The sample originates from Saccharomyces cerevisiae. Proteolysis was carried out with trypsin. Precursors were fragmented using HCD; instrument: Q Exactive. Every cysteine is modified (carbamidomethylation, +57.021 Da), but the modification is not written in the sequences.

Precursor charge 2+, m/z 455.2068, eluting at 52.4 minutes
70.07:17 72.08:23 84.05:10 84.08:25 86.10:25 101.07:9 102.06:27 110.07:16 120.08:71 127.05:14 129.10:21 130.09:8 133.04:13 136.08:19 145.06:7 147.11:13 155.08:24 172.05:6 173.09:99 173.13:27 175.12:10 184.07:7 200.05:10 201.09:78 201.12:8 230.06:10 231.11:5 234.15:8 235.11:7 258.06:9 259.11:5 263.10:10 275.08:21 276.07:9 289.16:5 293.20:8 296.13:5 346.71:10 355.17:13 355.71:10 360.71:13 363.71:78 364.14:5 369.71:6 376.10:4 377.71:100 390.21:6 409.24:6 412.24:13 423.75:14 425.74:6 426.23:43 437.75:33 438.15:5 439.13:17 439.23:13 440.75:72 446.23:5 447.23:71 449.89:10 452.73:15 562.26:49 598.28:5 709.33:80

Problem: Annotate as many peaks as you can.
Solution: y1 +R at 175.12, y2 +N at 289.16, y3 +T at 390.21, y4 +G at 447.23, y5 +D at 562.26, y6 +F at 709.33, y6++ at 355.17, b2 +AE at 201.09, a2 at 173.09, imm E-H2O at 84.05, imm E at 102.06, imm F at 120.08

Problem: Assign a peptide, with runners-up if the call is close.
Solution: AEFDGTNR
Certainty: 0.99
Alternative assignments: n/a

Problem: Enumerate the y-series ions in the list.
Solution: y1, y2, y3, y4, y5 and y6.